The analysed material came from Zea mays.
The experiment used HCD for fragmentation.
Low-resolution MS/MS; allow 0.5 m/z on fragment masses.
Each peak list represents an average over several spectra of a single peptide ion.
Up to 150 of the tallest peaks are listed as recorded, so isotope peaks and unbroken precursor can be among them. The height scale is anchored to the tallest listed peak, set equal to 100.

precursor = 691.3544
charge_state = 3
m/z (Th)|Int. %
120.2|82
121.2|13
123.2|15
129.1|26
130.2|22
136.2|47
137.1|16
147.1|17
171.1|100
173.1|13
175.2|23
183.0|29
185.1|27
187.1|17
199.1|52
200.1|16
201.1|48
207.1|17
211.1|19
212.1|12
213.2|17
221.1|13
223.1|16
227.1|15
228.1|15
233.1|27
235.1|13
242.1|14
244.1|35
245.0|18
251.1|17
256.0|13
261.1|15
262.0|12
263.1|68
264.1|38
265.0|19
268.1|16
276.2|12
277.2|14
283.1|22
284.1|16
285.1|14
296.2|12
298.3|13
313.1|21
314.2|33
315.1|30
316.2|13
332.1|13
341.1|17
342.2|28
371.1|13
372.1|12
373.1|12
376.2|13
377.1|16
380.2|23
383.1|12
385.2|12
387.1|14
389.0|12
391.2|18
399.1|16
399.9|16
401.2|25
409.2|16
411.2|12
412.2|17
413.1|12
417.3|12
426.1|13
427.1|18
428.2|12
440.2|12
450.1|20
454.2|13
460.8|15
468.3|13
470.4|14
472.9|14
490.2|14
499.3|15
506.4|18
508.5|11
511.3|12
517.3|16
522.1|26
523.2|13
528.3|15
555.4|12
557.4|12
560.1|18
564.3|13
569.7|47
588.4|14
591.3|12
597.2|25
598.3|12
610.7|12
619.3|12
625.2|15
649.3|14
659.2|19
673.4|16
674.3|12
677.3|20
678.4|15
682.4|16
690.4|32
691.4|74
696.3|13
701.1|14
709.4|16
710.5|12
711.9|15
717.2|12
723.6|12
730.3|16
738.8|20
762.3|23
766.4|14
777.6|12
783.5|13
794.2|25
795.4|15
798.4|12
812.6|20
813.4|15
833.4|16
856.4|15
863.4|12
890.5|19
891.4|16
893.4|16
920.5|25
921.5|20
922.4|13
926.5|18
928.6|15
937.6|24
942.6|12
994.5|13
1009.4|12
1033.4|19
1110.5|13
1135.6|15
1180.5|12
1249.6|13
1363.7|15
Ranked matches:
1. VVYSFLNDTLSASFHFPK (secure, 99%)
Elemental formula: C99H142N22O27
Theoretical neutral mass: 2071.0415 Da
Bond coverage: 12 of 17
Order taken from the database: Y3-S4, D8-T9, L10-S11, S13-F14
Explained peaks:
a2 171.1
immonium F 120.2
b2 199.1
immonium Y 136.2
y2 244.1
y16(2+) 937.6
y6 762.3
y13(2+) 738.8
y14(2+) 812.6
y9 1033.4
y3 391.2
y1 147.1
y12(2+) 682.4
y7 833.4
b6 709.4
y9(2+) 517.3
y12 1363.7
y4 528.3
y11 1249.6